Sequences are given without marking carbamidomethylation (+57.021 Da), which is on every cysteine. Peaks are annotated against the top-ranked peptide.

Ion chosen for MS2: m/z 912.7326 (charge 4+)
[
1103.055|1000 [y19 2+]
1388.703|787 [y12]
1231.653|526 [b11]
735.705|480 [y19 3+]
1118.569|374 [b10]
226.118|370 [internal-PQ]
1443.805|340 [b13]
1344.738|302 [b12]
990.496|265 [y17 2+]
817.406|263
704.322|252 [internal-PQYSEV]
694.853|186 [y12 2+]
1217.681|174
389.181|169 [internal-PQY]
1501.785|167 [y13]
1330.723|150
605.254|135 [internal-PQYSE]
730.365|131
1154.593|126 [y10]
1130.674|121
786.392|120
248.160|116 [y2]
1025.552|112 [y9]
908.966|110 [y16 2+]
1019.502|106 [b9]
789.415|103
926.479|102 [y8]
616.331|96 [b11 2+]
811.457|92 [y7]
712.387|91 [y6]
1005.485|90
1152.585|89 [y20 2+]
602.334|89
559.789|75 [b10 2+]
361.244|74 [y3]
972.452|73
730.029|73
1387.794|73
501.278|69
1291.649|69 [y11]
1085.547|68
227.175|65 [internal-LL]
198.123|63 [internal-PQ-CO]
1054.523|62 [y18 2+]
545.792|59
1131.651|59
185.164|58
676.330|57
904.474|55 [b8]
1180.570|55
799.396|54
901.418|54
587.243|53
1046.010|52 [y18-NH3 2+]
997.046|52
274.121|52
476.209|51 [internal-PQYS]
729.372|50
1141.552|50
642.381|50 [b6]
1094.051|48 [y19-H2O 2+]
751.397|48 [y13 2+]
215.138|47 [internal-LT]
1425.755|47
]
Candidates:
  IKEGLTFDDVLLVPQYSEVLPHEVDVSTYLTK, probability 0.99
PTMs: none
Chemical formula: C168H263N37O53
Error: -0.2 ppm
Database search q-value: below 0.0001
Source protein: Inosine-5'-monophosphate dehydrogenase (guaB, O67820)
Protein's organism: Aquifex aeolicus
Residues the ladder does not order: I1-T6, F7-D8, S17-V19, S27-Y29, T31-K32

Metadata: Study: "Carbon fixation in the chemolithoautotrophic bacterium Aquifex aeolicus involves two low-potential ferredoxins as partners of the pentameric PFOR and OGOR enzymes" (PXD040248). Sample source (organism): Aquifex aeolicus. Sample conditions: strain: VF5; material: cells; medium: SME mineral medium with thiosulfate under H2/CO2; time: late exponential phase; extract: total protein extract (5% SDS), S-Trap digestion. The proteins were cleaved with trypsin. Fragmentation by HCD; spectra measured on Q Exactive.